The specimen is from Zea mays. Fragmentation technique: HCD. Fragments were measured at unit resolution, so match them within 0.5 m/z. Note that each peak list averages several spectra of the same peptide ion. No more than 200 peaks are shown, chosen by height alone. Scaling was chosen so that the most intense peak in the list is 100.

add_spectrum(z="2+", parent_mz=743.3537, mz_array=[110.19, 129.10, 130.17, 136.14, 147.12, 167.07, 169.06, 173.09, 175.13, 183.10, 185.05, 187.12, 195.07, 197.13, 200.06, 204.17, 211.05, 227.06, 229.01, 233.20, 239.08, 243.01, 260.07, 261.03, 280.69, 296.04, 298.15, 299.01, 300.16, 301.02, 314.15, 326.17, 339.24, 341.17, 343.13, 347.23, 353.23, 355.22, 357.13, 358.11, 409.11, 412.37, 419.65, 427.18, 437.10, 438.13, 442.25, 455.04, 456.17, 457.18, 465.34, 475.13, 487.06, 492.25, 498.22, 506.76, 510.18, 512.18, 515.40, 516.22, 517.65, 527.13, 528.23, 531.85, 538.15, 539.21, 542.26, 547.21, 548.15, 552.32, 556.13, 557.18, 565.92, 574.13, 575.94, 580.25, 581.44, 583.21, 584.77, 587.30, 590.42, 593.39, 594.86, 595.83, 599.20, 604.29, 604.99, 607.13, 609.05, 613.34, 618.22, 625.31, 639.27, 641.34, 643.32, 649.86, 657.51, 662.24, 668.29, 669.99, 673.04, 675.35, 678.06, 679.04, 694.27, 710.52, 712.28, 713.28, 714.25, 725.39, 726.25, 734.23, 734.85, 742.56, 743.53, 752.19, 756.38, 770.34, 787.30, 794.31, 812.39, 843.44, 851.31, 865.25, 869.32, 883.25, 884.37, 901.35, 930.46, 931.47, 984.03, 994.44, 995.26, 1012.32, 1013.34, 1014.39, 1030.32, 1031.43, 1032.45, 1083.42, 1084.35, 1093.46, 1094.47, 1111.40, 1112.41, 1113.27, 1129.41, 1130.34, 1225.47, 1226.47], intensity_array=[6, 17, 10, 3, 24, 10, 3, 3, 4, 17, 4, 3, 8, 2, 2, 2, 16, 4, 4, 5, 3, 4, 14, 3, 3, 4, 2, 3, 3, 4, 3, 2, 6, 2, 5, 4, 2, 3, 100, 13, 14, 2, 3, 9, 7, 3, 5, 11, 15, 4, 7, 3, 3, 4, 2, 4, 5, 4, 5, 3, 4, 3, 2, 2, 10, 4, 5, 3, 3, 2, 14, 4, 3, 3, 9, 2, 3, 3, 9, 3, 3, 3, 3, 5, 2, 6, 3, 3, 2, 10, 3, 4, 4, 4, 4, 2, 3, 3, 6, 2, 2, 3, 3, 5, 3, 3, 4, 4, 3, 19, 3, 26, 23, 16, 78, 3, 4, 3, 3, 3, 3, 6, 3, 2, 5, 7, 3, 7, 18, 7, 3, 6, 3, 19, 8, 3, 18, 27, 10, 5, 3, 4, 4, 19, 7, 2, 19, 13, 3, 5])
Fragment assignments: y1 (147.12), y2 (260.07), y3 (357.13), y4 (456.17), y7 (756.38), y8 (843.44), y9 (930.46), y10 (1031.43), y11^2+ (584.77), y12 (1225.47), y12^2+ (613.34), b4 (455.04), b5 (556.13), b8 (787.30), b9 (901.35), b10 (1030.32), b11 (1129.41), b12 (1226.47), y1-H2O (129.10), y11-H2O^2+ (575.94), b4-H2O (437.10), b5-H2O (538.15), b7-H2O (712.28), b9-H2O (883.25), b10-H2O (1012.32), b11-H2O (1111.40), a4 (427.18), precursor-H2O^2+ (734.23), y3 isotope (358.11), y4 isotope (457.18), b5-H2O isotope (539.21), b5 isotope (557.18), b9-H2O isotope (884.37), y9 isotope (931.47), b10-H2O isotope (1013.34), y10 isotope (1032.45), b11 isotope (1130.34)
Peptide candidates:
1) EMGHTSSGNEVPLK: 0.99
Modified residues: none
Formula: C61H100N18O23S
Theoretical neutral mass: 1484.6929 Da
Share of listed intensity explained: 47%